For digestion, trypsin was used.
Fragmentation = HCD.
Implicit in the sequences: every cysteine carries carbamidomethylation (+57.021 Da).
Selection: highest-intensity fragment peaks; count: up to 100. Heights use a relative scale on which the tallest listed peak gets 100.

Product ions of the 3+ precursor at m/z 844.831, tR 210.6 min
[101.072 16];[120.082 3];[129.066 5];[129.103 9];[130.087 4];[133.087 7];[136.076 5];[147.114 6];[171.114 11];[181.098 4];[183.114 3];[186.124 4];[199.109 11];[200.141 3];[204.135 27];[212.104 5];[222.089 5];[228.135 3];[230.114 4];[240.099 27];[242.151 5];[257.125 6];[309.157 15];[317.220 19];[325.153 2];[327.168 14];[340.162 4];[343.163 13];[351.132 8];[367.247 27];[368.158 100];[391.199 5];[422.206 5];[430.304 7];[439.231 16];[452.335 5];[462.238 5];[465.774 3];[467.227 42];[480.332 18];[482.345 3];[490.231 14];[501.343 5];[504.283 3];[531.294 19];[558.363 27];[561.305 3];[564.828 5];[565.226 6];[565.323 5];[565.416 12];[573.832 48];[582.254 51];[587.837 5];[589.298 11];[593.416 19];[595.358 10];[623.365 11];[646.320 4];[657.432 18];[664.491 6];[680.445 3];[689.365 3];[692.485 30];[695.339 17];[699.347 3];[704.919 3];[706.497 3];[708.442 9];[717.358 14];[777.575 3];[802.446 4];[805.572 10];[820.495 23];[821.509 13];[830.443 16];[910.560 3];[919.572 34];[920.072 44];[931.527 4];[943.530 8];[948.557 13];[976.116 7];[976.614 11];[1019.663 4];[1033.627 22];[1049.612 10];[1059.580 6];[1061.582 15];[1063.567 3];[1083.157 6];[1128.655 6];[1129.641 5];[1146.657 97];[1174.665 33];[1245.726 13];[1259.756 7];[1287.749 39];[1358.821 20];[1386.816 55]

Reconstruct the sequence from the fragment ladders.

The precursor sits at m/z 844.831 with charge 3+, so the neutral mass is 2531.471 Da.

y-ion ladder, read starting at the C-terminus, from H2O plus a proton (19.018):
y1 147.114: +128.096 = K
y2 204.135: +57.021 = G
y3 317.220: +113.085 = L/I
y4 430.304: +113.084 = L/I
y5 501.343: +71.039 = A
y6 558.363: +57.020 = G
y7 657.432: +99.069 = V
y8 820.495: +163.063 = Y
y9 948.557: +128.062 = Q
y10 1049.612: +101.055 = T
y11 1146.657: +97.045 = P
y12 1245.726: +99.069 = V
y13 1358.821: +113.095 = L/I
Last y ion to whole peptide (MH+): 1173.66 = an unassigned stretch

Beginning at a proton (1.007), read the b ions from the N-terminus:
b ion 240.099: +239.092 = an unassigned stretch
b ion 368.158: +128.059 = Q
b ion 467.227: +99.069 = V
b ion 582.254: +115.027 = D
b ion 695.339: +113.085 = L/I
b ion 1061.582: +366.243 = an unassigned stretch
b ion 1174.665: +113.083 = L/I
b ion 1287.749: +113.084 = L/I
b ion 1386.816: +99.067 = V

From these steps alone: <gap 239.092>QVDL<gap 366.243>LLVPTQYVGALLGK. Read L as L or I.

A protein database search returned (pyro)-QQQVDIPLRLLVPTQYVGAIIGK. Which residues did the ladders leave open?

- (pyro)-QQ: calculated 239.091, observed 239.092
- PLR: calculated 366.238, observed 366.243
Whole peptide: calculated 2531.448 Da, measured 2531.471.

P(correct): 99%
Fragment annotation:
m/z 101.072: Imm-Q
m/z 129.066: internal GA
m/z 129.103: y1-H2O+
m/z 130.087: y1-NH3+
m/z 136.076: Imm-Y
m/z 147.114: y1+
m/z 171.114: internal IG
m/z 181.098: internal PT-H2O
m/z 186.124: y2-H2O+
m/z 199.109: internal PT
m/z 200.141: internal QV-CO
m/z 204.135: y2+
m/z 212.104: a2+
m/z 222.089: b2-H2O+
m/z 228.135: internal QV
m/z 230.114: internal TQ
m/z 240.099: b2+
m/z 242.151: internal GAI
m/z 257.125: internal QQ
m/z 309.157: internal PTQ-H2O
m/z 317.220: y3+
m/z 327.168: internal PTQ
m/z 340.162: a3+
m/z 343.163: internal QVD
m/z 351.132: b3-NH3+
m/z 367.247: internal PLR
m/z 368.158: b3+
m/z 391.199: internal QYV
m/z 430.304: y4+
m/z 439.231: a4+
m/z 467.227: b4+
m/z 480.332: internal IPLR
m/z 482.345: internal RLLV
m/z 490.231: internal PTQY
m/z 501.343: y5+
m/z 531.294: b9++
m/z 558.363: y6+
m/z 564.828: y11-H2O++
m/z 565.226: b5-NH3+
m/z 565.323: y11-NH3++
m/z 573.832: y11++
m/z 582.254: b5+
m/z 587.837: b10++
m/z 589.298: internal PTQYV
m/z 593.416: internal PLRLL
m/z 623.365: y12++
m/z 646.320: internal PTQYVG
m/z 657.432: y7+
m/z 692.485: internal PLRLLV
m/z 695.339: b6+
m/z 820.495: y8+
m/z 910.560: y17-H2O++
m/z 919.572: y17++
m/z 920.072: y17++ isotope
m/z 931.527: y9-NH3+
m/z 948.557: y9+
m/z 976.116: y18++
m/z 976.614: y18++ isotope
m/z 1033.627: y19++
m/z 1049.612: y10+
m/z 1061.582: b9+
m/z 1083.157: y20++
m/z 1128.655: y11-H2O+
m/z 1129.641: y11-NH3+
m/z 1146.657: y11+
m/z 1174.665: b10+
m/z 1245.726: y12+
m/z 1259.756: a11+
m/z 1287.749: b11+
m/z 1358.821: y13+
m/z 1386.816: b12+